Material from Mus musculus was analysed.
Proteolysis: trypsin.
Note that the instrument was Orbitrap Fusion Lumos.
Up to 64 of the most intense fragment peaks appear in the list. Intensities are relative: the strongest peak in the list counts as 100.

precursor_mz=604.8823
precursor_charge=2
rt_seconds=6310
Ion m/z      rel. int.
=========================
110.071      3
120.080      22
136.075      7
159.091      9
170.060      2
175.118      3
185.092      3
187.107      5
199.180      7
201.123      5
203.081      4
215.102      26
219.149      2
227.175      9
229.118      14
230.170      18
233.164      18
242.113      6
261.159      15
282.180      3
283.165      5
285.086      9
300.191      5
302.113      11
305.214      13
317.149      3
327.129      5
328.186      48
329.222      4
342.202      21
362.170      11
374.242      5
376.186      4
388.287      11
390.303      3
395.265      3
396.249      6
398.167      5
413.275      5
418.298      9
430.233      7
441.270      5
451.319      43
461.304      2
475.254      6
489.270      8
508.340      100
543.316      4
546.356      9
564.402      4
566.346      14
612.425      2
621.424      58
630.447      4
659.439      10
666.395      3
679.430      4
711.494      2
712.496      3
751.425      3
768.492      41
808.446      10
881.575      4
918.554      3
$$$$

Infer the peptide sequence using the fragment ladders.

Precursor: m/z 604.8823; charge: 2+; neutral mass: 1207.750 Da.

Reading the y ions from the C-terminus, with water plus a proton (19.018) as the start:
y1 451.319: +432.301 = K(+304.21)
y2 508.340: +57.021 = G
y3 621.424: +113.084 = L/I
y4 768.492: +147.068 = F
y5 881.575: +113.083 = L/I
From the final y ion to the full peptide (MH+): 327.18 = an unresolved gap

Here is the b series, read from the N-terminus and starting from a proton (1.007):
b2 215.102: +214.095 = a mass that would fit D + V
b3 328.186: +113.084 = L/I
b4 441.270: +113.084 = L/I

Putting the steps together: [gap 214.095]LLFLGK(+304.21). This is not a full sequence. L is written for L/I.

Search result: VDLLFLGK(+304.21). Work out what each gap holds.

214.095 = VD (calculated 214.095)
Total: 1207.750 Da calculated, 1207.750 Da from the precursor.

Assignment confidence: almost certain
Peak labels: 120.080 -> immonium F, 187.107 -> a2, 199.180 -> int LL-CO, 201.123 -> int DL-CO, 215.102 -> b2, 227.175 -> int LL, 229.118 -> int DL, 233.164 -> int LF-CO, 261.159 -> int LF, 300.191 -> a3, 305.214 -> cleaved tag, 328.186 -> b3, 342.202 -> int DLL, 374.242 -> int LLF, 413.275 -> a4, 441.270 -> b4, 451.319 -> y1, 489.270 -> int DLLF, 508.340 -> y2, 621.424 -> y3, 768.492 -> y4, 881.575 -> y5